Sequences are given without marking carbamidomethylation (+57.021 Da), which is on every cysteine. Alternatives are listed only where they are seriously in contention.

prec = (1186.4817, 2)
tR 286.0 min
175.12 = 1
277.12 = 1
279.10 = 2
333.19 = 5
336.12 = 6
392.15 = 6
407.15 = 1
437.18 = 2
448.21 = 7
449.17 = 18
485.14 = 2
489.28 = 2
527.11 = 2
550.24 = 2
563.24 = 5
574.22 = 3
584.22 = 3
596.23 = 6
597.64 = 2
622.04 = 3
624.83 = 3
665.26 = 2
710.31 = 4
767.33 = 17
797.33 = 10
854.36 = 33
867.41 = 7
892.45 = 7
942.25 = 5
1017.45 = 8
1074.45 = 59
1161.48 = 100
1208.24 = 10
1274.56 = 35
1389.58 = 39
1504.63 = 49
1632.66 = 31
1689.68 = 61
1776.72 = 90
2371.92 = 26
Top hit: (+42.01)-AYDGFSGGADDLSGYSGFDDSAR
Reliability: confident
Alternatives: none
Share of listed intensity explained: 87%; Cleavages seen: 19 of 22; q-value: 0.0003; Source protein: Uncharacterized protein (LOC112288613, A0A2K1JUT6); Protein positions: 2-24; Organism: Physcomitrium patens; Neutral mass: 2370.949 Da
Identified fragments:
175.12	y_1
277.12	b_2
279.10	internal YD
333.19	y_3
336.12	internal YDG
392.15	b_3
407.15	internal DGFS
448.21	y_4
449.17	b_4
563.24	y_5
596.23	b_5
665.26	b_6-H2O
710.31	y_6
767.33	y_7
854.36	y_8
1017.45	y_9
1074.45	y_10
1161.48	y_11
1274.56	y_12
1389.58	y_13
1504.63	y_14
1632.66	y_16
1689.68	y_17
1776.72	y_18

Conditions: The biological material was derived from Physcomitrium patens. Protease used: trypsin. The instrument in this experiment was LTQ Orbitrap Velos.